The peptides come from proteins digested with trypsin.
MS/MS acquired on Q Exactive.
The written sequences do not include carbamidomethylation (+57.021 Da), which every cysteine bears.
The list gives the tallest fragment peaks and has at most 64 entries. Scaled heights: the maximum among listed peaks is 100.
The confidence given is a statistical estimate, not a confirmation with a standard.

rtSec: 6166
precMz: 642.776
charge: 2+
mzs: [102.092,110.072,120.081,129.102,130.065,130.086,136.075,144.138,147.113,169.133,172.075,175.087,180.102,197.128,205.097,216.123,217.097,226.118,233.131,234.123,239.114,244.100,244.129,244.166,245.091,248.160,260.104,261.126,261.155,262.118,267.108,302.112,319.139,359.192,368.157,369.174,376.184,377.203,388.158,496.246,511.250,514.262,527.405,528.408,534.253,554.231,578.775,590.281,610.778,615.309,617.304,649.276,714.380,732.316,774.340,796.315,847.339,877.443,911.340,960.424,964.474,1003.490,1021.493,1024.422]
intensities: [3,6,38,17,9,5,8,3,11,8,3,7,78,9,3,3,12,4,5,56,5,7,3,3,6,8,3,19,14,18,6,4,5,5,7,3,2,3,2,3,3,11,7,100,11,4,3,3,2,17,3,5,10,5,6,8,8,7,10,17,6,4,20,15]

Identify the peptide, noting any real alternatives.
LM[Oxidation]LDM[Oxidation]DGTDNK - 0.99

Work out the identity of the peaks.
mz,ion
129.102,y1-H2O
130.086,y1-NH3
147.113,y1
197.128,b2-CH4SO
233.131,a2
244.129,y2-NH3
261.126,b2
261.155,y2
376.184,y3
534.253,y5
610.778,p-CH4SO^2+
649.276,y6
732.316,y7-CH4SO
796.315,y7
847.339,y8-CH4SO
911.340,y8
960.424,y9-CH4SO
1024.422,y9
Likely interfering peptide: NFGSYVTHETK, charge 2, m/z 641.81; its peaks: y2 248.160, b2 262.118, b3 319.139, y3 377.203, y4 514.262, y5 615.309, y6 714.380, y7 877.443, y8 964.474, y9 1021.493